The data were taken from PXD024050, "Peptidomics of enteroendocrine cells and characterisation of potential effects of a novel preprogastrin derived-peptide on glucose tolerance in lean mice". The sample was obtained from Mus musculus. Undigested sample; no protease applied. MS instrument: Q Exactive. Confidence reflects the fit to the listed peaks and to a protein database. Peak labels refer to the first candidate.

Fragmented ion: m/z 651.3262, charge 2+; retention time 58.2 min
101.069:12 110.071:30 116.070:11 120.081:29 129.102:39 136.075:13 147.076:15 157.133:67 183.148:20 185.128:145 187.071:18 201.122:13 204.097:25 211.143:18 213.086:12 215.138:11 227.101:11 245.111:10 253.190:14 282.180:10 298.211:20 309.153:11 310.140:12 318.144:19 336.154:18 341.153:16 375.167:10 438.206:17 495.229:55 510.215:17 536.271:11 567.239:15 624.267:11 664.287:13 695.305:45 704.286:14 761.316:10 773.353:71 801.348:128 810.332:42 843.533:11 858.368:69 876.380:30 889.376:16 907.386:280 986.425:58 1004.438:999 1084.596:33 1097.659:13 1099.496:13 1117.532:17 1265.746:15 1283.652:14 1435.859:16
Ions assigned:
- y1 +Q, 147.076
- y2 +G, 204.097
- y3 +H, 341.153
- y4 +P, 438.206
- y5 +G, 495.229
- y6 +E, 624.267
- y7 +A, 695.305
- y8 +D, 810.332
- y9 +P, 907.386
- y10 +P, 1004.438
- y11 +L, 1117.532
- b2 +AL, 185.128
- b3 +L, 298.211
- y2-NH3, 187.071
- y9-H2O, 889.376
- y10-H2O, 986.425
- a2, 157.133
- internal LP-CO, 183.148
- internal LP, 211.143
- internal PD, 213.086
- internal PPD, 310.140
- internal PPDAE, 510.215
- internal PPDAEG, 567.239
- imm Q, 101.069
- imm H, 110.071
Candidate: ALLPPDAEGPHGQ
Confidence: 99%
Modifications: none | Molecular formula: C57H88N16O19 | Calculated mass: 1300.6412 Da | Error: -2.5 ppm | Bonds covered: 11 of 12 | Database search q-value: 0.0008 | Observed mass: 1300.638 Da | Stretches of unproven order: A1-L2